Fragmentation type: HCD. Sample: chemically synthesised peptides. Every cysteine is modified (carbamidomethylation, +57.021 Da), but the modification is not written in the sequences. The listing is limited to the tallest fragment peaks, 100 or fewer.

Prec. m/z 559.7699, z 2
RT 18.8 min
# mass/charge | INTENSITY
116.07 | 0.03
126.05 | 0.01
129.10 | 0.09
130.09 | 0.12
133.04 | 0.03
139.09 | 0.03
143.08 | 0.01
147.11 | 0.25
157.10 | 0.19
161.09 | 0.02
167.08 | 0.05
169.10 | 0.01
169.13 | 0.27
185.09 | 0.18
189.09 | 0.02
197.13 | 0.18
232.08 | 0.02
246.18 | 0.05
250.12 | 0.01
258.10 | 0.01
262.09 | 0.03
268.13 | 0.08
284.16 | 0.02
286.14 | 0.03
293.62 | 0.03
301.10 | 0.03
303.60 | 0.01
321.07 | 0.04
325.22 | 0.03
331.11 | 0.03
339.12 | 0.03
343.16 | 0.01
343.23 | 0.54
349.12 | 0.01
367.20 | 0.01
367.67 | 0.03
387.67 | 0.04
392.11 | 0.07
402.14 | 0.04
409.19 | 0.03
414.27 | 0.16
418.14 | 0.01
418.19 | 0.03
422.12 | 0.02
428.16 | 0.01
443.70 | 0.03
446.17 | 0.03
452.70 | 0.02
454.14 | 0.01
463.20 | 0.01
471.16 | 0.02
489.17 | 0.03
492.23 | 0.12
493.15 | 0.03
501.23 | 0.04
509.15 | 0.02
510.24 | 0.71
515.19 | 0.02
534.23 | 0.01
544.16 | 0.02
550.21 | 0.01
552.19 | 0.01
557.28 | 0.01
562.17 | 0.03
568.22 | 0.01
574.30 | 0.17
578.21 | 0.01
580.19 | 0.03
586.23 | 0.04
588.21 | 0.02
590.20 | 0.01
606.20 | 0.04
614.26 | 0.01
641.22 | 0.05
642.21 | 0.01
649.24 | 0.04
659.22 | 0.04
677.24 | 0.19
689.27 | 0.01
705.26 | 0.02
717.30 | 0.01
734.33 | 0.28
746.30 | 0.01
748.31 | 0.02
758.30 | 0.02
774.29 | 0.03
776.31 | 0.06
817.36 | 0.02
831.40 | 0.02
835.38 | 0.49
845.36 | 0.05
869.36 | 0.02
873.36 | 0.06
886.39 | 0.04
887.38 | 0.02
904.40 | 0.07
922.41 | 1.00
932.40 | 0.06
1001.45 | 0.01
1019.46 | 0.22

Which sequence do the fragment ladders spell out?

The neutral mass is 1117.525 Da for the 2+ precursor at m/z 559.7699.

y ladder, starting at 19.018 for water plus a proton, read from the C-terminus:
y1 147.11: +128.09 = K
y2 246.18: +99.07 = V
y3 343.23: +97.05 = P
y4 414.27: +71.04 = A
y5 574.30: +160.03 = C(+57.02)
y6 734.33: +160.03 = C(+57.02)
y7 835.38: +101.05 = T
y8 922.41: +87.03 = S
y9 1019.46: +97.05 = P
How far from the last y ion to MH+? 99.07 = V

Reading from the N-terminal end, the b series starts at a proton (1.007):
b2 197.13: +196.12 = tentatively P + V, order unknown
b3 284.16: +87.03 = S
b ion 705.26: +421.10 = residues left unassigned
b ion 776.31: +71.05 = A
b ion 873.36: +97.05 = P
Interval from the last b ion to the full peptide (MH+ less H2O): 227.16 = tentatively K + V, order unknown

Assigned peptide VPSTCCAPVK, theoretical mass 1117.526 Da.

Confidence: 0.99
Interpreted peaks:
922.41  y8
510.24  y9++
343.23  y3
835.38  y7
734.33  y6
169.13  a2
147.11  y1
1019.46  y9
677.24  int. PSTCCA
157.10  int. PS-CO
185.09  int. PS
197.13  b2
574.30  y5
414.27  y4
130.09  y1-NH3
129.10  y1-H2O
268.13  int. PST-H2O
392.11  int. CCA
904.40  y8-H2O
776.31  b7
873.36  b8
167.08  int. PS-H2O
246.18  y2
845.36  a8
501.23  y9-H2O++
606.20  int. PSTCC
321.07  int. CC
446.17  int. PSTC
493.15  int. TCCA
331.11  int. STC-H2O
133.04  C(cam) immonium
367.67  y6++
325.22  y3-H2O
409.19  y7-H2O++
262.09  int. TC
286.14  int. PST
418.19  y7++
748.31  a7
284.16  b3
422.12  int. TCC
705.26  b6
817.36  y7-H2O
161.09  int. ST-CO
452.70  y8-H2O++
509.15  int. STCC
232.08  int. CA
189.09  int. ST
758.30  b7-H2O
717.30  y6-NH3
1001.45  y9-H2O
349.12  int. STC
557.28  y5-NH3
367.20  b4-H2O
169.10  int. AP